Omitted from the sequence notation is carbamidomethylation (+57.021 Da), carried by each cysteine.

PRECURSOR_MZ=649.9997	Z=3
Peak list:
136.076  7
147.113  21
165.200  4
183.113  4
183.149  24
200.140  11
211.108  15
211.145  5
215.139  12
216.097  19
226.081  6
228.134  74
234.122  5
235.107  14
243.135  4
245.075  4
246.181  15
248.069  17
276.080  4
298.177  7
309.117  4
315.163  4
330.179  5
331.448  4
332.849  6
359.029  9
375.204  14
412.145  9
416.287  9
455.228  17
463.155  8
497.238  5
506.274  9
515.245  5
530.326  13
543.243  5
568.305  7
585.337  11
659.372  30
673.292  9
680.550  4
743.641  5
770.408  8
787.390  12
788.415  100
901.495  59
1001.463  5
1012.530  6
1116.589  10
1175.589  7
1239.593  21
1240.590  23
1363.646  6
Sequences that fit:
1. LNFPISCSQIEENGIVK (prob. 99%)
Modifications: only the fixed ones
Monoisotopic mass: 1946.9772 Da
Share of listed intensity explained: 76%
Bonds covered: 11 of 16
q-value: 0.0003
Precursor neutral mass: 1946.977 Da
Identified fragments: y(1) = 147.113 | int. PI-CO = 183.149 | a(2) = 200.140 | b(2)-NH3 = 211.108 | int. PI = 211.145 | int. IE-CO = 215.139 | int. SQ = 216.097 | b(2) = 228.134 | int. IE = 243.135 | y(2) = 246.181 | int. SC = 248.069 | int. PIS = 298.177 | b(3) = 375.204 | y(4) = 416.287 | b(4)-NH3 = 455.228 | y(9)-H2O 2+ = 506.274 | y(5) = 530.326 | b(5)-NH3 = 568.305 | b(5) = 585.337 | y(6) = 659.372 | int. PISCSQ = 673.292 | y(7)-H2O = 770.408 | y(14) 2+ = 787.390 | y(7) = 788.415 | y(8) = 901.495 | y(9)-NH3 = 1012.530 | y(10) = 1116.589 | y(12) = 1363.646

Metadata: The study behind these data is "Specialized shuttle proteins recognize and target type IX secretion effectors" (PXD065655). Taxon: Flavobacterium johnsoniae. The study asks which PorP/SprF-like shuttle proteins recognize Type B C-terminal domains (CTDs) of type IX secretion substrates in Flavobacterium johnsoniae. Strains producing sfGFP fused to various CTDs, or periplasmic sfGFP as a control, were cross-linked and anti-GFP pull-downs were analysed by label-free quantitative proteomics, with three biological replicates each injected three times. Enzymatic digestion was performed using trypsin. The mass spectrometer was Q Exactive Plus. The software merged each recognised isotope cluster into one peak at charge 1.